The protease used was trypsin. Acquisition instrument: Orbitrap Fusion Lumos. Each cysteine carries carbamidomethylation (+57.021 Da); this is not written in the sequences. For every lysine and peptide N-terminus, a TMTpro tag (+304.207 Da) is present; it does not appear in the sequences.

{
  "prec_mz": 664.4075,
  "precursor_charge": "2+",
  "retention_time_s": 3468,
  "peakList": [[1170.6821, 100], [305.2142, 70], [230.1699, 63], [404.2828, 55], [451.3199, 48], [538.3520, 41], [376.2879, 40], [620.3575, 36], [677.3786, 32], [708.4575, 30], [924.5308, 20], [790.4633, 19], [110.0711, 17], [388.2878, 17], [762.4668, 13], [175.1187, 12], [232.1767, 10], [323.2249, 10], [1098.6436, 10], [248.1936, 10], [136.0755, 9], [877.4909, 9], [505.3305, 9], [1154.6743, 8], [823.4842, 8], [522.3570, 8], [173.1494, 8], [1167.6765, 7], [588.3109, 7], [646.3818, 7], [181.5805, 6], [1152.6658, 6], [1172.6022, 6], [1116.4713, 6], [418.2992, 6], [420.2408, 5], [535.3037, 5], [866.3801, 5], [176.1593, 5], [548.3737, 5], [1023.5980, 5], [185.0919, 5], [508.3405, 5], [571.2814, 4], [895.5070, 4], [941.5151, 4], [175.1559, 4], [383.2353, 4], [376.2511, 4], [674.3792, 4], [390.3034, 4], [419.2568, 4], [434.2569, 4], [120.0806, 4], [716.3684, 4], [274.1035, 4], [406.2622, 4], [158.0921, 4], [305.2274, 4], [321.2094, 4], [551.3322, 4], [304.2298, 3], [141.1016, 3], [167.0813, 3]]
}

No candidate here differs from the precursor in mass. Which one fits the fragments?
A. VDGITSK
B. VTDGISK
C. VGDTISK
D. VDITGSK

Answer: B (VTDGISK). The matched b and y ions number 6 for A, 11 for B, 8 for C and 6 for D.

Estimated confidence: 99%
Fragment ions:
- 274.1035: int(TDG)
- 305.2142: whole tag
- 376.2879: a1+
- 404.2828: b1+
- 451.3199: y1+
- 505.3305: b2+
- 538.3520: y2+
- 620.3575: b3+
- 677.3786: b4+
- 708.4575: y4+
- 762.4668: a5+
- 790.4633: b5+
- 823.4842: y5+
- 877.4909: b6+
- 924.5308: y6+